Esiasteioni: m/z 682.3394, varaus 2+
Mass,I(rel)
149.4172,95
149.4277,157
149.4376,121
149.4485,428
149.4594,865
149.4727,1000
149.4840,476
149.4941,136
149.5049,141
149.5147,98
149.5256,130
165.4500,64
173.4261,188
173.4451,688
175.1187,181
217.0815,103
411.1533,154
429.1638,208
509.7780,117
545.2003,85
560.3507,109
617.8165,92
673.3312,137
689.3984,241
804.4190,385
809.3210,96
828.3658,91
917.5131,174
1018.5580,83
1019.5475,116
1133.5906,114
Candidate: ETDTLDEEKKR
Probability: 99%
Modifications: none
Formula: C55H94N16O24
Monoisotopic mass: 1362.6627 Da
Explained intensity: 26%
Protein's organism: Clostridioides difficile
Measured neutral mass: 1362.664 Da
Peak annotations:
- 175.1187: y1
- 560.3507: y4
- 689.3984: y5
- 804.4190: y6
- 917.5131: y7
- 1018.5580: y8
- 509.7780: y8^2+
- 1133.5906: y9
- 617.8165: y10^2+
- 429.1638: b4-18
- 673.3312: precursor-18^2+

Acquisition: The analysed material came from Clostridioides difficile 630. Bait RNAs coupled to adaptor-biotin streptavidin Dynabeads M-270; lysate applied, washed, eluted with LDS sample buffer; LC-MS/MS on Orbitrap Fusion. enzyme=trypsin. Instrument: Orbitrap Fusion; fragmentation: HCD.